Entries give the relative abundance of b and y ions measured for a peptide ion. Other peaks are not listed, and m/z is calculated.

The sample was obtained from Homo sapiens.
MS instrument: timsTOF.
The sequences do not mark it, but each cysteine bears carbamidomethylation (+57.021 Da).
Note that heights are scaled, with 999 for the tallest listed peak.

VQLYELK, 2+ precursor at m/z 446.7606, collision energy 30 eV
[260.197, 999](y2) [341.218, 345](b3)
[389.239, 908](y3) [552.303, 482](y4)
[665.387, 527](y5) [793.445, 811](y6)

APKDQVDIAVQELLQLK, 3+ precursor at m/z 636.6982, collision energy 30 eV
[260.197, 442](y2) [297.192, 404](b3)
[377.690, 503](b7^2) [388.255, 770](y3)
[434.232, 762](b8^2) [469.751, 999](b9^2)
[485.800, 427](y8^2) [501.340, 717](y4)
[540.278, 420](b5) [583.314, 549](b11^2)
[614.424, 549](y5) [635.374, 625](y11^2)
[639.346, 694](b6) [647.836, 496](b12^2)
[743.466, 480](y6) [754.373, 793](b7)
[867.457, 198](b8) [871.525, 549](y7)
[938.494, 473](b9) [970.593, 336](y8)
[1041.630, 313](y9)

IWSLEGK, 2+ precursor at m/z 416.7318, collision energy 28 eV
[204.134, 314](y2) [300.171, 365](b2)
[333.177, 531](y3) [446.261, 291](y4)
[533.293, 999](y5) [719.372, 377](y6)

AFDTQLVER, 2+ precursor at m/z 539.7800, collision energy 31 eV
[304.162, 389](y2) [334.140, 244](b3)
[403.230, 773](y3) [516.314, 523](y4)
[644.373, 999](y5) [745.420, 529](y6)
[860.447, 831](y7) [1007.516, 261](y8)

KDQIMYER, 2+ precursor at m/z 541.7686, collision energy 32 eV
[372.188, 727](b3) [467.225, 438](y3)
[485.272, 999](b4) [598.265, 881](y4)
[616.312, 414](b5) [711.349, 390](y5)
[839.408, 686](y6) [954.435, 863](y7)

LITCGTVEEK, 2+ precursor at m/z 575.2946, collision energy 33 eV
[405.198, 277](y3) [488.254, 999](b4)
[504.266, 235](y4) [662.336, 600](y6)
[822.366, 295](y7) [923.414, 661](y8)
[1036.498, 211](y9)

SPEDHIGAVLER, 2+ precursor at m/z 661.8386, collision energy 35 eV
[417.246, 826](y3) [429.162, 500](b4)
[516.314, 893](y4) [566.221, 999](b5)
[587.351, 653](y5) [644.373, 509](y6)
[679.305, 509](b6) [757.457, 778](y7)
[807.363, 413](b8) [894.516, 759](y8)
[906.432, 115](b9) [1009.543, 788](y9)
[1019.516, 451](b10) [1138.585, 279](y10)
[1235.638, 423](y11)

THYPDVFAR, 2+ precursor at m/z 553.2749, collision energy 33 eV
[239.114, 999](b2) [393.224, 736](y3)
[402.177, 789](b3) [492.293, 673](y4)
[704.373, 831](y6) [867.436, 620](y7)